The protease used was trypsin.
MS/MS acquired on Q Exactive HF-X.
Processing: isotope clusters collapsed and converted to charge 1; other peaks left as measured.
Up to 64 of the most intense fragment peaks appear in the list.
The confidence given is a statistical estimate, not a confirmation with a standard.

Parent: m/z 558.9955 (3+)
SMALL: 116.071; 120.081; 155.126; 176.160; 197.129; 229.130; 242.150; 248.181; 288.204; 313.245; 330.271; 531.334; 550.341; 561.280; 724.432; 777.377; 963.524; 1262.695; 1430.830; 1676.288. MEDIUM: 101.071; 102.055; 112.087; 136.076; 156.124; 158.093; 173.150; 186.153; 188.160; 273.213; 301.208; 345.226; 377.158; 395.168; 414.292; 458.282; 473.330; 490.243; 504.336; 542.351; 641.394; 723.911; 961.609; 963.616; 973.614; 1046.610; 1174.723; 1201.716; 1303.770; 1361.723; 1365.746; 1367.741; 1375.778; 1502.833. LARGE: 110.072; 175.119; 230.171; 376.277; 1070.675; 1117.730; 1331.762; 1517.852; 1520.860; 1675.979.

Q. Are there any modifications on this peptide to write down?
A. Yes (a TMT 6/10/11-plex tag on the N-terminus and a TMT 6/10/11-plex tag on K4).

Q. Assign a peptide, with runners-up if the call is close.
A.
1. (tmt)-AIQK(tmt)GNMEVAR	near certain, 99%

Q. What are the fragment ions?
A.
101.071: imm Q
102.055: imm E
112.087: imm R-NH3
158.093: y1-NH3
175.119: y1
229.130: y2-NH3
230.171: tag ion
273.213: a1
301.208: b1
345.226: y3
414.292: b2
542.351: b3
1070.675: b6
1201.716: b7

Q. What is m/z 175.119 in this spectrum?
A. Ion: y1. m/z: 175.119. Corresponds to the last residue (R), charge 1+.

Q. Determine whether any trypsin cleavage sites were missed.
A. missed=1; after K4.

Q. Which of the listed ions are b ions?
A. b1, b2, b3, b6 and b7.

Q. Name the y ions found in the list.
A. y1 and y3.